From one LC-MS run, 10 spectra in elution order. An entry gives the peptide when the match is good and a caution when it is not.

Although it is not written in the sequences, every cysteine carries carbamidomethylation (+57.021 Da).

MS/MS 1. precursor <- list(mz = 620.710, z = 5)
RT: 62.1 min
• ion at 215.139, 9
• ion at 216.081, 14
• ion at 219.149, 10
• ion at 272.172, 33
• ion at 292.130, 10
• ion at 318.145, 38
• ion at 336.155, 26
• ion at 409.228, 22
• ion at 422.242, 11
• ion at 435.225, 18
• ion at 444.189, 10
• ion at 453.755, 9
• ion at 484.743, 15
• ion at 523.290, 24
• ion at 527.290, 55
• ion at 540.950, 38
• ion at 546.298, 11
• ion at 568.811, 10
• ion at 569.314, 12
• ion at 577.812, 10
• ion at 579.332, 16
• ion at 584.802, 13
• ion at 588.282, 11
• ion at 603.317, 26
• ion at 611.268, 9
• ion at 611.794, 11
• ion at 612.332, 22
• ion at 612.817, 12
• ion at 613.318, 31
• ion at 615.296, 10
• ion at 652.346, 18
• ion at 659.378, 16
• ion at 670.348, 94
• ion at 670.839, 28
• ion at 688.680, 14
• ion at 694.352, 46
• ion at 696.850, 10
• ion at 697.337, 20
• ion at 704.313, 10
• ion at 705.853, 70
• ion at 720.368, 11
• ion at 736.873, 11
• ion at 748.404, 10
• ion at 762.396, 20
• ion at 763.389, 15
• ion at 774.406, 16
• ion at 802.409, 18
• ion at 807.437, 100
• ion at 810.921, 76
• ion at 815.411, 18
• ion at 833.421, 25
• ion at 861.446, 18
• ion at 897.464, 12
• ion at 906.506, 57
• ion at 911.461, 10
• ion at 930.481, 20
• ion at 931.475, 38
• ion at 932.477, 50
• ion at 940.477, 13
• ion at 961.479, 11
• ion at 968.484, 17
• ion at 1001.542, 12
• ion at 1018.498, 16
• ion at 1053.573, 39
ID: no confident match

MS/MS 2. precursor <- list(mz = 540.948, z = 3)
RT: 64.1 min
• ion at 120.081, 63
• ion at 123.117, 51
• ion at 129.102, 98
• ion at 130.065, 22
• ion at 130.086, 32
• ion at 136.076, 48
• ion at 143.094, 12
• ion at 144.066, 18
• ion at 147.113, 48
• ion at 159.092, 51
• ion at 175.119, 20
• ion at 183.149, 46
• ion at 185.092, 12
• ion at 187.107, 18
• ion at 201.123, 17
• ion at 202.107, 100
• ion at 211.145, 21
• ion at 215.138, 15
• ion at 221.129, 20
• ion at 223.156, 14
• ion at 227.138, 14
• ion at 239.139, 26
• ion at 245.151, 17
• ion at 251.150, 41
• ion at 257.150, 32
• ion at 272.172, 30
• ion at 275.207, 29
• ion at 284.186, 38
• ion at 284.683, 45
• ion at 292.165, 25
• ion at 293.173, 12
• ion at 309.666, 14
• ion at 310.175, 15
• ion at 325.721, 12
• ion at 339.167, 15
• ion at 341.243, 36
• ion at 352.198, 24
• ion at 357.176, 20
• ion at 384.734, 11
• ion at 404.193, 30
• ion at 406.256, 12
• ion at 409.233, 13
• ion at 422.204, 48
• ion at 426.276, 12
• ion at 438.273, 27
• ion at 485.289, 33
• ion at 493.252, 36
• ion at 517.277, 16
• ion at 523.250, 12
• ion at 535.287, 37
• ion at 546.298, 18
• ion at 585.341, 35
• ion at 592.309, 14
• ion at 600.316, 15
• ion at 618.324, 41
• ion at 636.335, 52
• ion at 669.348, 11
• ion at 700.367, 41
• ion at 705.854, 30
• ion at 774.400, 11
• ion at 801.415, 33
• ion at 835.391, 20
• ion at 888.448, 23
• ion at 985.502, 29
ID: (ac)-EIHLTPSTDFYKK
Certainty: 0.75
Ion assignments: 129.102 y(1)-H2O, 120.081 Imm-F, 636.335 b(5), 136.076 Imm-Y, 422.204 b(3), 147.113 y(1), 251.150 internal-IH, 618.324 b(5)-H2O, 700.367 y(5), 535.287 b(4), 493.252 y(8)^2, 585.341 y(4), 801.415 y(6), 130.086 y(1)-NH3, 257.150 a(2), 404.193 b(3)-H2O, 985.502 y(8), 275.207 y(2), 438.273 y(3), 292.165 internal-YK, 352.198 internal-HLT, 888.448 y(7), 144.066 a(1), 517.277 b(4)-H2O, 600.316 y(10)^2, 215.138 internal-LT, 223.156 internal-IH-CO, 309.666 b(5)-H2O^2, 293.173 y(4)^2, 185.092 internal-PS

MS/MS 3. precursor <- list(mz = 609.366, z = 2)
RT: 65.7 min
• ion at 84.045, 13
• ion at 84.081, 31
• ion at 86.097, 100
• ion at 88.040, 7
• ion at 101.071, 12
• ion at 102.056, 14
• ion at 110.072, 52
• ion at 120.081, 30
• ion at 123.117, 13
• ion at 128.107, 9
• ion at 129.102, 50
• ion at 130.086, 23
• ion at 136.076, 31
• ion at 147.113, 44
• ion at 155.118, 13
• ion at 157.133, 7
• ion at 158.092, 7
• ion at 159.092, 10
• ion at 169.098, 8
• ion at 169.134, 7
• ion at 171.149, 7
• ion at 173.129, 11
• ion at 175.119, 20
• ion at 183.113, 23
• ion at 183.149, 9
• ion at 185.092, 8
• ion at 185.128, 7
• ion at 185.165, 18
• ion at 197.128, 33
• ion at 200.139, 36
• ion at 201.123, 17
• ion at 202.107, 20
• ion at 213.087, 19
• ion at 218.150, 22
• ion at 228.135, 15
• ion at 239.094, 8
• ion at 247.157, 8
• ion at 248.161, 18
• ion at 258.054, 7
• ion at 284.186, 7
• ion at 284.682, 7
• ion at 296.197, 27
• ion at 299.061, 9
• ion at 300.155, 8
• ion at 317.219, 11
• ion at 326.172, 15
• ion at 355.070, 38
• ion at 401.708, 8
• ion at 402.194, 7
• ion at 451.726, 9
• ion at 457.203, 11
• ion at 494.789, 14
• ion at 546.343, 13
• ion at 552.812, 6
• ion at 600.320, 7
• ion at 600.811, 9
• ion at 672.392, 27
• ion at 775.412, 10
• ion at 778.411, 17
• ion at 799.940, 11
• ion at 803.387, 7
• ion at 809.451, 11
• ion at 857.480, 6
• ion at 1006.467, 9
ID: (+26)-LGVLHPDVITK
Certainty: 0.85
Explained intensity: 41%; Bonds covered: 7 of 10; Species: Mus musculus; Stretches of unproven order: L1-G2, P6-V8
Ion assignments: 86.097 Imm-L/I, 110.072 Imm-H, 129.102 y(1)-H2O, 147.113 y(1), 197.128 b(2), 84.081 Imm-K-NH3, 672.392 y(6), 296.197 b(3), 130.086 y(1)-NH3, 248.161 y(2), 546.343 b(5), 809.451 y(7), 169.134 a(2), 88.040 Imm-D, 857.480 b(8)

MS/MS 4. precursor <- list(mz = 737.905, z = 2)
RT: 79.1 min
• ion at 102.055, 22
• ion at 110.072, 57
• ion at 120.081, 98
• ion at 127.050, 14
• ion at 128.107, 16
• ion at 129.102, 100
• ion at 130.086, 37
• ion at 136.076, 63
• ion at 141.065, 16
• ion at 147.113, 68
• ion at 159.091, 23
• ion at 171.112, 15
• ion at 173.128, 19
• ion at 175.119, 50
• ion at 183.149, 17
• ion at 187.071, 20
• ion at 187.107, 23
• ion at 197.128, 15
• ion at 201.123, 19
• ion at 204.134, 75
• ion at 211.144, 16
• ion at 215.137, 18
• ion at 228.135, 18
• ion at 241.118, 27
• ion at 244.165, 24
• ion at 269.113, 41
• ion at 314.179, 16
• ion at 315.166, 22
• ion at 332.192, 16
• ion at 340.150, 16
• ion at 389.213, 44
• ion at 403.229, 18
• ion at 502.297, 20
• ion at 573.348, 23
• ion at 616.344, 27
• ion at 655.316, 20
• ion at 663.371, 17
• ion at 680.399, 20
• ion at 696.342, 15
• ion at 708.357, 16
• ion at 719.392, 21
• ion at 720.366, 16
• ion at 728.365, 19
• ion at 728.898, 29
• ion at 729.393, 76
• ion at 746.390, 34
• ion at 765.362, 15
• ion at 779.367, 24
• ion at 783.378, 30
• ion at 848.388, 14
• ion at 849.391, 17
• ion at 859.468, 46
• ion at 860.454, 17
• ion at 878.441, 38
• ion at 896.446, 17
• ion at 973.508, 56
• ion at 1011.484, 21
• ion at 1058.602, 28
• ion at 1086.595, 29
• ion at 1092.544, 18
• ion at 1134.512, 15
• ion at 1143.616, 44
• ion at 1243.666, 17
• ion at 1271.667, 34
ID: DVDRFLINLGQGK
Certainty: 0.99
Explained intensity: 54%; Bonds covered: 9 of 12; Species: Mus musculus; Termini: one end was not made by the enzyme; Stretches of unproven order: V2-D3, R4-L6
Ion assignments: 129.102 y(1)-H2O, 120.081 Imm-F, 729.393 prec-NH3^2, 204.134 y(2), 147.113 y(1), 973.508 b(8), 859.468 b(7), 1143.616 b(10), 389.213 y(4), 130.086 y(1)-NH3, 1271.667 b(11), 746.390 b(6), 728.898 prec-H2O^2, 1086.595 b(9), 1058.602 a(9), 616.344 y(6), 573.348 y(10)^2, 187.107 a(2), 315.166 y(3)-NH3, 502.297 y(5), 680.399 y(12)^2, 728.365 b(6)-H2O, 228.135 internal-IN, 1243.666 y(11)-NH3, 332.192 y(3), 171.112 internal-LG

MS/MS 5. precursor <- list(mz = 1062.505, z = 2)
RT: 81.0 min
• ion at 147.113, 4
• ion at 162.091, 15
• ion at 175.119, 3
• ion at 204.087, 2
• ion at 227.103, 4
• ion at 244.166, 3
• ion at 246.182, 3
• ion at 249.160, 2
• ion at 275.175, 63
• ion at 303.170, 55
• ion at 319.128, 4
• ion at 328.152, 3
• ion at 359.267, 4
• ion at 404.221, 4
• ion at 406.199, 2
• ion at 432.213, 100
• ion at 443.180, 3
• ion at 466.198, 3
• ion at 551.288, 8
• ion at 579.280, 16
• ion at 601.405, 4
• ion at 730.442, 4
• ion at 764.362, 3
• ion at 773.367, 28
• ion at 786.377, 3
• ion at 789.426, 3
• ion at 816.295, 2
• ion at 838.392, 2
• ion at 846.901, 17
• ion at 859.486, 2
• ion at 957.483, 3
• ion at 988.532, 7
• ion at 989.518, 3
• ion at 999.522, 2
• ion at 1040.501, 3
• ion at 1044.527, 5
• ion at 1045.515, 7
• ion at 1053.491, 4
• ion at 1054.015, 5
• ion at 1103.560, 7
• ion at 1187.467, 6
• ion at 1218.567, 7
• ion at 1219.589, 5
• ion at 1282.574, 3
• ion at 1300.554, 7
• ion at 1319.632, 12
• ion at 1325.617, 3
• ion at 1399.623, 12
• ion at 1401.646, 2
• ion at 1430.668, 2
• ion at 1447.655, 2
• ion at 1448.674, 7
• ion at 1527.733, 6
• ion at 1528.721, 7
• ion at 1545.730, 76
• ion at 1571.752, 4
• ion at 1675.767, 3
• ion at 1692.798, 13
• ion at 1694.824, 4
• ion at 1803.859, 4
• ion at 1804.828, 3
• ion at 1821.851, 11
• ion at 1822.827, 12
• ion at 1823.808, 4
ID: (+26)-IYEFPETDDEEENKLVK
Certainty: 0.90
Explained intensity: 75%; Bonds covered: 13 of 16; Species: Mus musculus; Stretches of unproven order: I1-Y2, T7-D8, N13-K14
Ion assignments: 432.213 b(3), 1545.730 y(13), 275.175 a(2), 303.170 b(2), 773.367 y(13)^2, 846.901 y(14)^2, 579.280 b(4), 1692.798 y(14), 1319.632 y(11), 1821.851 y(15), 551.288 a(4), 1103.560 y(9), 988.532 y(8), 1448.674 y(12), 601.405 y(5), 359.267 y(3), 227.103 internal-PE, 404.221 a(3), 730.442 y(6), 147.113 y(1), 1053.491 prec-H2O^2, 246.182 y(2), 443.180 internal-PETD, 764.362 y(13)-H2O^2, 328.152 internal-PET, 1675.767 y(14)-NH3, 1804.828 y(15)-NH3, 1430.668 y(12)-H2O, 838.392 y(14)-NH3^2, 859.486 y(7)

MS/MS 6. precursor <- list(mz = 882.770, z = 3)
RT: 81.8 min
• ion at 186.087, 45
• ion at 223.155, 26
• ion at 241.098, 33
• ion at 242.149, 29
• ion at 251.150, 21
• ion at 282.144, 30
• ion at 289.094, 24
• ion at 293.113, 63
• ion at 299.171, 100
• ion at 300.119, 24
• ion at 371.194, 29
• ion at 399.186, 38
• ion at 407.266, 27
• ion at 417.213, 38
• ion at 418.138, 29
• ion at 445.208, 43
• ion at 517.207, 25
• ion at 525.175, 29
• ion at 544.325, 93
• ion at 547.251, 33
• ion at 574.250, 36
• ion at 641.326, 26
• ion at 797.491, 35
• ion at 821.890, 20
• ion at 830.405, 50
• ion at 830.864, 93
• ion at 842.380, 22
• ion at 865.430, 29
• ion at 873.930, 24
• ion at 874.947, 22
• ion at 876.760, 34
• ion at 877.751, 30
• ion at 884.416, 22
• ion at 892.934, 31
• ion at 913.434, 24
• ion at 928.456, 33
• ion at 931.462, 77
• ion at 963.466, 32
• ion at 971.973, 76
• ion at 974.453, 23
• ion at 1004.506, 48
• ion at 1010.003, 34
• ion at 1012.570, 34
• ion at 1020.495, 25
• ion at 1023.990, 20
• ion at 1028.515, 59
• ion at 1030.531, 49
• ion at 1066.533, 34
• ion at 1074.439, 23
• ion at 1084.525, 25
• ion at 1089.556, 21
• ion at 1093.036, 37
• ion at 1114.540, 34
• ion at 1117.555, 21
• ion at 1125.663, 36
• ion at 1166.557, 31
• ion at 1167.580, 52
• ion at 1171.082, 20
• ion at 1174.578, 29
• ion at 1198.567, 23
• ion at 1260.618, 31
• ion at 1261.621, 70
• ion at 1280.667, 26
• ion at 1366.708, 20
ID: QGLYELSANNFELHVSQGN(deam)HFIK
Certainty: 0.90
Could also be: QGLYELSANNFELHVSQ(deam)GNHFIK (confidence 0.05)
Explained intensity: 45%; Bonds covered: 13 of 22; Species: Mus musculus; Stretches of unproven order: Q1-G2, N9-E12, S16-N19, F21-K23
Ion assignments, assuming the first: 299.171 b(3), 544.325 y(4), 931.462 y(8), 971.973 y(17)^2, 293.113 internal-YE, 1028.515 y(18)^2, 1167.580 y(10), 1030.531 y(9), 186.087 b(2), 445.208 b(4)-NH3, 1093.036 y(19)^2, 574.250 b(5)-NH3, 876.760 prec-H2O^3, 928.456 y(16)^2, 963.466 y(17)-NH3^2, 892.934 y(15)^2, 282.144 b(3)-NH3, 1174.578 y(20)^2, 407.266 y(3), 1280.667 y(11), 223.155 internal-LH-CO, 1084.525 y(19)-NH3^2, 251.150 internal-LH

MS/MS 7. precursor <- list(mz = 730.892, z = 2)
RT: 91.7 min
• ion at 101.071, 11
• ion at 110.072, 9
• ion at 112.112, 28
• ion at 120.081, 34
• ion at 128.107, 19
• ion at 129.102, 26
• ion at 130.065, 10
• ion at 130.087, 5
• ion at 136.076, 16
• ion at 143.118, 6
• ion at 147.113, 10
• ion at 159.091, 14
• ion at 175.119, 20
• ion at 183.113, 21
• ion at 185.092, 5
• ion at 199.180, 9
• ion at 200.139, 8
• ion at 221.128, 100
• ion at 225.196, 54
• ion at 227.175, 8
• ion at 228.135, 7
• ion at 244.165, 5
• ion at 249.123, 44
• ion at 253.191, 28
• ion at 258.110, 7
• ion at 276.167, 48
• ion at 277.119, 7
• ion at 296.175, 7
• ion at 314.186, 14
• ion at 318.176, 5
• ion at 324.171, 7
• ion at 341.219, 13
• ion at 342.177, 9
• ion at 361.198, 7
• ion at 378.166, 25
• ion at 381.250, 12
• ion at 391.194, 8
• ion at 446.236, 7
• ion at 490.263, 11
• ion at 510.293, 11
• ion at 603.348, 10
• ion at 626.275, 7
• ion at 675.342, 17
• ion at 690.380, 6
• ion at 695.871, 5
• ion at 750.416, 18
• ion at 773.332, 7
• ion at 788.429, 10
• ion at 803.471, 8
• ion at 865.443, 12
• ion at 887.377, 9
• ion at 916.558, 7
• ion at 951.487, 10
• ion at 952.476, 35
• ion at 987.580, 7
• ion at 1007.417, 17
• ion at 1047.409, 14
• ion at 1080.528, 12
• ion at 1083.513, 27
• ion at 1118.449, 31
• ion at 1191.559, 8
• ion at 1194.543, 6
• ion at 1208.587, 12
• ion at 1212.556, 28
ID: (+26)-ILQEYITQQGNK
Certainty: 0.80
Ion assignments: 225.196 a(2), 253.191 b(2), 112.112 a(1), 129.102 y(1)-H2O, 675.342 y(6), 136.076 Imm-Y, 381.250 b(3), 1208.587 y(10), 1080.528 y(9), 101.071 Imm-Q, 510.293 b(4), 951.487 y(8), 788.429 y(7), 147.113 y(1), 1191.559 y(10)-NH3, 446.236 y(4), 130.087 y(1)-NH3, 318.176 y(3)

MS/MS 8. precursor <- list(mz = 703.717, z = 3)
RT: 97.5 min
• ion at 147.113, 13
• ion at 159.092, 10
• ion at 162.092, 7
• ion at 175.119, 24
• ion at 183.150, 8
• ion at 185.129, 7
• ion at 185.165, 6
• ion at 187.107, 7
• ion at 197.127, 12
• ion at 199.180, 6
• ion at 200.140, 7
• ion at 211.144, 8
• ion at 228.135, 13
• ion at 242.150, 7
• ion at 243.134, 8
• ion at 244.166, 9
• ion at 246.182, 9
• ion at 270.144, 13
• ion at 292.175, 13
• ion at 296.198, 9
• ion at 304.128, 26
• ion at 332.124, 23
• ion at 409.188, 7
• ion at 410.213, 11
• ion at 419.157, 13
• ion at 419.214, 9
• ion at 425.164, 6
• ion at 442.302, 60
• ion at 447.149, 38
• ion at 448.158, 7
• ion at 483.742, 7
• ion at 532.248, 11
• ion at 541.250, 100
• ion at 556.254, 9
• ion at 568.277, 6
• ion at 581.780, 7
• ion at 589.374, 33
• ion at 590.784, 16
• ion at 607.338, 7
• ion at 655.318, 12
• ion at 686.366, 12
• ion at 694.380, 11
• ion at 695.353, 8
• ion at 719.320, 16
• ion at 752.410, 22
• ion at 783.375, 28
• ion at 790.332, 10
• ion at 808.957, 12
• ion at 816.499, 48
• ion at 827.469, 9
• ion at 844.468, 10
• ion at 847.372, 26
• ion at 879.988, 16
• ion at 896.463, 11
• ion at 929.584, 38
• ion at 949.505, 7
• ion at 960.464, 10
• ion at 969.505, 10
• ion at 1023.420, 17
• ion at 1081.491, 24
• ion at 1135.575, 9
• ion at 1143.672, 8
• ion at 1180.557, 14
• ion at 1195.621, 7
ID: (+26)-HKPAFTEEDVLNIFPVVK
Certainty: 0.80
Ion assignments: 541.250 b(9)^2, 442.302 y(4), 816.499 y(7), 929.584 y(8), 589.374 y(5), 1081.491 b(9), 590.784 b(10)^2, 1180.557 b(10), 292.175 b(2), 228.135 internal-LN, 147.113 y(1), 197.127 internal-PV, 532.248 b(9)-H2O^2, 410.213 b(7)-H2O^2, 246.182 y(2), 419.214 b(7)^2, 296.198 internal-PVV, 695.353 b(12)-H2O^2, 1143.672 y(10), 200.140 internal-LN-CO, 483.742 b(8)^2, 607.338 b(5), 581.780 b(10)-H2O^2

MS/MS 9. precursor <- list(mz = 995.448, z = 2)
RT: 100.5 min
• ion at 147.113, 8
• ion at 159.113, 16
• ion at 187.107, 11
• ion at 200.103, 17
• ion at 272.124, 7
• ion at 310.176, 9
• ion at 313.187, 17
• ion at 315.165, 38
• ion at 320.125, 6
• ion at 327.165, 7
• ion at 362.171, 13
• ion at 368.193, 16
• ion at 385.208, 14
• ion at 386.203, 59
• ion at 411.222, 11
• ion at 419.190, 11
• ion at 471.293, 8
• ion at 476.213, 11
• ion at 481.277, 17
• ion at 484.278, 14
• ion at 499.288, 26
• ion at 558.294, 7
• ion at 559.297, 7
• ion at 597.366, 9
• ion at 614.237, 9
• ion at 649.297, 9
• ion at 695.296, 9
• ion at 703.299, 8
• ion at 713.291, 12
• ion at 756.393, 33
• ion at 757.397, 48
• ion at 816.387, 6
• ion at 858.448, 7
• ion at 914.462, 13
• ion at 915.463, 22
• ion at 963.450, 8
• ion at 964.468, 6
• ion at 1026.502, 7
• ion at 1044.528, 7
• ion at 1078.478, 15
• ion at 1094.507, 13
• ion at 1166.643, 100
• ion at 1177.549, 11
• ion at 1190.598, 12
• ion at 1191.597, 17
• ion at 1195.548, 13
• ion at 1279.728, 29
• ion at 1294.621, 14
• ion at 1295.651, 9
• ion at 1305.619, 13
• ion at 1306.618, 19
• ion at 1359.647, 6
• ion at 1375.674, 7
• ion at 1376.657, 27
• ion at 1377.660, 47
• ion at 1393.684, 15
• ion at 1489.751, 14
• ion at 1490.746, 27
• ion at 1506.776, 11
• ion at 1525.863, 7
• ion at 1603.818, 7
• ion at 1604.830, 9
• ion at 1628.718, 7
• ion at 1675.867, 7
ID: (fo)-GLYGGSSYVDFLCCVHK
Certainty: 0.40
Ion assignments: 1078.478 y(8), 362.171 b(3), 419.190 b(4), 1177.549 y(9), 476.213 b(5), 703.299 y(5), 963.450 y(7), 147.113 y(1), 1628.718 y(14), 816.387 y(6)

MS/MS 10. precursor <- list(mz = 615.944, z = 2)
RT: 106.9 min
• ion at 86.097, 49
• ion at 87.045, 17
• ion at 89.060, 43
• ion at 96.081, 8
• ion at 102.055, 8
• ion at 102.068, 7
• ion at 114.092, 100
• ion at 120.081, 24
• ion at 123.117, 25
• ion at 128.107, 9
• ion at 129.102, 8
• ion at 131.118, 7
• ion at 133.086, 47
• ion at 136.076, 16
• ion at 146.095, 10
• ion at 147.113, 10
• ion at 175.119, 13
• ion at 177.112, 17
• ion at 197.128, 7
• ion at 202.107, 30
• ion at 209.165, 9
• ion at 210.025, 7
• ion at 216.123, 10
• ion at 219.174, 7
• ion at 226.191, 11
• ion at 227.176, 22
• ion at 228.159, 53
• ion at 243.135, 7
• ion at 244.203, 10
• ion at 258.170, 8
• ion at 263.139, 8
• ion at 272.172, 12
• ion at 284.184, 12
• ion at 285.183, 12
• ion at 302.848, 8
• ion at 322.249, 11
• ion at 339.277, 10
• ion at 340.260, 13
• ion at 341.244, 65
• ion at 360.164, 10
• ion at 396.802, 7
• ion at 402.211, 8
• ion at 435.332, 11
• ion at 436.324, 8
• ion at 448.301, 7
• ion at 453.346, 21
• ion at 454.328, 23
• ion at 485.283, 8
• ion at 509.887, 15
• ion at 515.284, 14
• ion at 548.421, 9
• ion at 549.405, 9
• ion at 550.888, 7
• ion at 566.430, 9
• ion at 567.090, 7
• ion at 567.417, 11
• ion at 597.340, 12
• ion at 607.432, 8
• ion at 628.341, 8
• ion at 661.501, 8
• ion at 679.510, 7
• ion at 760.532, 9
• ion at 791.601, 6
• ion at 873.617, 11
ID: LLLLLLLLLPP
Certainty: 0.75
Ion assignments: 86.097 Imm-L/I, 227.176 b(2), 453.346 b(4), 340.260 b(3), 322.249 b(3)-H2O, 435.332 b(4)-H2O, 566.430 b(5), 209.165 b(2)-H2O, 548.421 b(5)-H2O, 607.432 prec-NH3^2, 661.501 b(6)-H2O, 679.510 b(6)

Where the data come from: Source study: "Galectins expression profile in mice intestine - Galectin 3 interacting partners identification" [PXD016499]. Material from Mus musculus was analysed. The protease used was trypsin. Acquired with HCD fragmentation.